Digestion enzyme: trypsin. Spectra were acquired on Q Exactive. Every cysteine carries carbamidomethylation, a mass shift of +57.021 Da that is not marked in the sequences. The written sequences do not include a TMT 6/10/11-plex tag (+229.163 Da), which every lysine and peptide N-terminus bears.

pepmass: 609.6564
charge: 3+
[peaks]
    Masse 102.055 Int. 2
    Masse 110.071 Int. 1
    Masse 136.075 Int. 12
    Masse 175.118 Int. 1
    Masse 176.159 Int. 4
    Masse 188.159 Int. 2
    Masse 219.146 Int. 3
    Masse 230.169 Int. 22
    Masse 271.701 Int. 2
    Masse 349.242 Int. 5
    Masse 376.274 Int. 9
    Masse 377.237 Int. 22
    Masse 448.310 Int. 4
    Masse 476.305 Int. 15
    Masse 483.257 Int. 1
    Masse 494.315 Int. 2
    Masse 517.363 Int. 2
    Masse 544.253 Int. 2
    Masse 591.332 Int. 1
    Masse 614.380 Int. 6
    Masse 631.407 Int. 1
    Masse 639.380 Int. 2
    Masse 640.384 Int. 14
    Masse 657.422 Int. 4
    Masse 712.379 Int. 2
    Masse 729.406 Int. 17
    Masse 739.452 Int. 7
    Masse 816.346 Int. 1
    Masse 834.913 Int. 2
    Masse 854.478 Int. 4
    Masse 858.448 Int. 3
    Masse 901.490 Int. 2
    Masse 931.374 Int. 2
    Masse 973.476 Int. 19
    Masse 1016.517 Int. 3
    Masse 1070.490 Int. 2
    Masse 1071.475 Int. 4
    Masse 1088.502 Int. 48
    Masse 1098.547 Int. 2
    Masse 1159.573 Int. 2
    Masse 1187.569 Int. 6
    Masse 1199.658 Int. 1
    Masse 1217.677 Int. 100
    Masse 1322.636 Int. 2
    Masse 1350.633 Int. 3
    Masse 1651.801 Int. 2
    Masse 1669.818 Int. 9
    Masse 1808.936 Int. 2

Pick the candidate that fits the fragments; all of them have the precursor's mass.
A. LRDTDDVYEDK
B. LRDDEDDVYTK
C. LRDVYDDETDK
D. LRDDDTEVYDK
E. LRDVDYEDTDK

B, which is LRDDEDDVYTK. b and y ions with a match: 2 for A, 12 for B, 2 for C, 4 for D and 2 for E.

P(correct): 99%
Marked peaks: 102.055 E immonium; 136.075 Y immonium; 230.169 cleaved tag; 376.274 y1; 614.380 b3; 640.384 y3; 712.379 b4-NH3; 729.406 b4; 739.452 y4; 854.478 y5; 858.448 b5; 973.476 b6; 1070.490 b7-H2O; 1071.475 b7-NH3; 1088.502 b7; 1098.547 y7; 1159.573 a8; 1187.569 b8; 1322.636 a9; 1350.633 b9